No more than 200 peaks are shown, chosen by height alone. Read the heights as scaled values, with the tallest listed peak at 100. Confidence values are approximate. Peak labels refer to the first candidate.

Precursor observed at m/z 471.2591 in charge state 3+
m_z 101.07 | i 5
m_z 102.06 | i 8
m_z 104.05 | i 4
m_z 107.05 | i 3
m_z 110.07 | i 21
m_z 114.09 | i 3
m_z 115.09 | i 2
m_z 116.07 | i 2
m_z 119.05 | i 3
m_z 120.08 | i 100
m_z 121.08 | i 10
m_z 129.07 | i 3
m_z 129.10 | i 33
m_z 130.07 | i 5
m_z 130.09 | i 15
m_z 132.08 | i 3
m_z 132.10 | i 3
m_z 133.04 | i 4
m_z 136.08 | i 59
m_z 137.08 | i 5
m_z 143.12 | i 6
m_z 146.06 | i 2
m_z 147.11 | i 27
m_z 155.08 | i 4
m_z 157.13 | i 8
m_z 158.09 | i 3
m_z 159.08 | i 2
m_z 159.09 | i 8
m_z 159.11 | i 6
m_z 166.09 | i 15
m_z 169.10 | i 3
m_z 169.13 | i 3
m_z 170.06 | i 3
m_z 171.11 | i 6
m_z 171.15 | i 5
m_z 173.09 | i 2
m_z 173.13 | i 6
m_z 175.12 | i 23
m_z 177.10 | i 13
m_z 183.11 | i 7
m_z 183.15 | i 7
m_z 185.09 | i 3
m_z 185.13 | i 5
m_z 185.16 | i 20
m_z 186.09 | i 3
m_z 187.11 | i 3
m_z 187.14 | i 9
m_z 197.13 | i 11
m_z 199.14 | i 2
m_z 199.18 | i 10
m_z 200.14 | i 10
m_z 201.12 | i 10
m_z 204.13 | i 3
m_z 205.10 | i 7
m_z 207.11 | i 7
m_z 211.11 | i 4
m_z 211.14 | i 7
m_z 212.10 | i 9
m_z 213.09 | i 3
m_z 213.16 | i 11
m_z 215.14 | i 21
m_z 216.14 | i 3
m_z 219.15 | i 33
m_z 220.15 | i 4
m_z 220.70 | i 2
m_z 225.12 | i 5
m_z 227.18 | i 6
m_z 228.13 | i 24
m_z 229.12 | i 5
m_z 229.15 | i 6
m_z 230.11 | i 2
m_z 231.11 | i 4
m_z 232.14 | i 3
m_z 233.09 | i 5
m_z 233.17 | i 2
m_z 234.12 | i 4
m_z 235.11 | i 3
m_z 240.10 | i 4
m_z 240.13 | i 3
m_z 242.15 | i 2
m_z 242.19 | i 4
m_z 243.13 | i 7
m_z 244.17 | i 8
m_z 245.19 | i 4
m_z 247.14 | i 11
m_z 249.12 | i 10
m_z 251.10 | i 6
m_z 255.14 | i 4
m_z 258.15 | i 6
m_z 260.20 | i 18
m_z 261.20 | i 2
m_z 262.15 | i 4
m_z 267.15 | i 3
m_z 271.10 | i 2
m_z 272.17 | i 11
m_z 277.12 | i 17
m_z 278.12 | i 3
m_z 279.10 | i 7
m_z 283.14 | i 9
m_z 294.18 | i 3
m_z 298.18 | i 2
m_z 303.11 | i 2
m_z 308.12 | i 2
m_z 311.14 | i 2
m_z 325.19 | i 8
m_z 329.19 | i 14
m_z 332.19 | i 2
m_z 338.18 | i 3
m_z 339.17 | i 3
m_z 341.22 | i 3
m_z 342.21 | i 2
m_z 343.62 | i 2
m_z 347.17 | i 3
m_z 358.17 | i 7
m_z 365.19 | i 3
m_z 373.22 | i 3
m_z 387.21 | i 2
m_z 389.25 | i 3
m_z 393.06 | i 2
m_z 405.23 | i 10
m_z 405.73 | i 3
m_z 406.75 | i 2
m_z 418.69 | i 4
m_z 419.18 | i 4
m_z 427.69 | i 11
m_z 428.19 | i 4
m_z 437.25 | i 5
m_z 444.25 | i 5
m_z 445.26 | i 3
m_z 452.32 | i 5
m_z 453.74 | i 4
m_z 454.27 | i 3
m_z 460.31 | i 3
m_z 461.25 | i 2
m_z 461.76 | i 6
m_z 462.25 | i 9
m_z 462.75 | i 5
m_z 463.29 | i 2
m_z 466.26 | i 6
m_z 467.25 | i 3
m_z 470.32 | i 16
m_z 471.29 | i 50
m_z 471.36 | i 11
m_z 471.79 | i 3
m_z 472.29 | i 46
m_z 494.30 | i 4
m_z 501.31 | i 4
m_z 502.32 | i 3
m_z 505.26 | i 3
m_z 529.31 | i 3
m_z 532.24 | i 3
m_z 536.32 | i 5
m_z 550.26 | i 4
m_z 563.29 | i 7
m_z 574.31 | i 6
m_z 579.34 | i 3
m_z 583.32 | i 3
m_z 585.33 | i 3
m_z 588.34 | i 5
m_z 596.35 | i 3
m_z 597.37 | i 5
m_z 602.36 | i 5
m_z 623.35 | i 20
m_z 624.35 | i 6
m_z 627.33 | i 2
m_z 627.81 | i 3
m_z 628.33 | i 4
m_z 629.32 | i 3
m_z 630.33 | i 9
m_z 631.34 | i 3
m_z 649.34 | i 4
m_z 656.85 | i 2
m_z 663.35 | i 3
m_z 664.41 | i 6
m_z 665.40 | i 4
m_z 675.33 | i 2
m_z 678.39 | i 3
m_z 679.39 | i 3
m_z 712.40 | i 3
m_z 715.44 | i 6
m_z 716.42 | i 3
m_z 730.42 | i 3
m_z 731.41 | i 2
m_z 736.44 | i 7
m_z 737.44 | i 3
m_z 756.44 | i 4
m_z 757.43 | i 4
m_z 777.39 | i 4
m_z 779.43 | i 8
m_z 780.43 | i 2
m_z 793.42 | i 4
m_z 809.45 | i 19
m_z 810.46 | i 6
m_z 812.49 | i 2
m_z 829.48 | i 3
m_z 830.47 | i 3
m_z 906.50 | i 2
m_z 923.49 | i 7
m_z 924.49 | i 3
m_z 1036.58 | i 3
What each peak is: 102.06 imm E | 110.07 imm H | 120.08 imm F | 121.08 imm F M+1 | 129.10 y1-18 | 130.09 y1-17 | 147.11 y1 | 187.14 y3^2 | 219.15 a2 | 220.15 a2 M+1 | 242.19 y2-18 | 247.14 b2 | 260.20 y2 | 261.20 y2 M+1 | 325.19 int. INP | 338.18 int. HSI | 405.23 y7^2 | 405.73 y7^2 M+1 | 453.74 y8-17^2 | 460.31 y4 | 462.25 y8^2 | 462.75 y8^2 M+1 | 550.26 int. PDHSI | 574.31 y10-18^2 | 583.32 y10^2 | 597.37 y5 | 656.85 y11^2 | 663.35 int. PDHSII | 712.40 y6 | 809.45 y7 | 810.46 y7 M+1 | 923.49 y8 | 924.49 y8 M+1 | 1036.58 y9
Top candidate: VFEINPDHSIIK (firm, 99%)
Modified residues: none
Share of listed intensity explained: 29%
Bond coverage: 11 of 11
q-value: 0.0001
Precursor neutral mass: 1410.755 Da
Residues whose order the peaks leave open: none
Looks chimeric with: KQFVIDVLHPGR, 3+, precursor 470.27. Ions: 175.12 y1 | 232.14 y2 | 329.19 y3 | 579.34 y5 | 731.41 b6 | 830.47 b7

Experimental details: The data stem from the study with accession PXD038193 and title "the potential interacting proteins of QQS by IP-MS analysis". Material from Arabidopsis thaliana was analysed. Conditions of this sample: material: anthers; time: flower stage 12-15; genotype: QQS overexpression (35S:QQS-GFP); extract: anti-GFP immunoprecipitation. The peptides come from proteins digested with trypsin. Run on LTQ, fragmented with HCD.